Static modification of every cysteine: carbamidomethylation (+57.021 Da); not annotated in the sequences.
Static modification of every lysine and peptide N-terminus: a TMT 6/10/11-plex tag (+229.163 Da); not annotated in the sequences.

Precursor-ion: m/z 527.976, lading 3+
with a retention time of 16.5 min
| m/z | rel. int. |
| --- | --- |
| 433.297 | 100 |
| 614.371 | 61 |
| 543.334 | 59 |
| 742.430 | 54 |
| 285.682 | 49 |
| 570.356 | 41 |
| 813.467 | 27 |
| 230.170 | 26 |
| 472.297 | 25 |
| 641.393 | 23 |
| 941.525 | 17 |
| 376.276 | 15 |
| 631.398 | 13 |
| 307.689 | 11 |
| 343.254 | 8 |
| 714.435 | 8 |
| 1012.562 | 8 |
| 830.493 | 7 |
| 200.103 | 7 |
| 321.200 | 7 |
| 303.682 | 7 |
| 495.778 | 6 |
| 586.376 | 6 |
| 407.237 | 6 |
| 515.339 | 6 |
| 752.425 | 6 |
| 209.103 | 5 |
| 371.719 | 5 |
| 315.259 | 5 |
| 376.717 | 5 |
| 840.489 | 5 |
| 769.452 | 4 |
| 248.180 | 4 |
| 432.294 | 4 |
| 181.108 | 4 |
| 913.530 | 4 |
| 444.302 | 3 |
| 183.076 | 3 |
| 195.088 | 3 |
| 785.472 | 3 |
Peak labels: y1 at 376.28; y2 at 433.30; y3 at 570.36; y3 2+ at 285.68; y4 at 641.39; y4 2+ at 321.20; y5 at 769.45; y6 at 840.49; b1 at 343.25; b2 at 472.30; b3 at 543.33; b4 at 614.37; b5 at 742.43; b6 at 813.47; b7 at 941.53; b8 at 1012.56; y5-NH3 at 752.43; y5-NH3 2+ at 376.72; a1 at 315.26; a2 at 444.30; a3 at 515.34; a4 at 586.38; a5 at 714.44; a6 at 785.47; a7 at 913.53; int. AH-CO at 181.11; int. HG at 195.09; int. AQ at 200.10; int. AH at 209.10; tag ion at 230.17
ID: LEAAQAQAHGK - very strong
Monoisotopic mass: 1580.9040 Da | Share of listed intensity explained: 90% | Cleavages seen: 10 of 10 | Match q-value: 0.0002 | Residues the ladder does not order: none

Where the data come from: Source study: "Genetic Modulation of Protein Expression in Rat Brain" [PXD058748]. The sample originates from Rattus norvegicus. Recorded for this sample: material: whole brain. enzyme=trypsin. Recorded with HCD fragmentation (instrument: Orbitrap Fusion).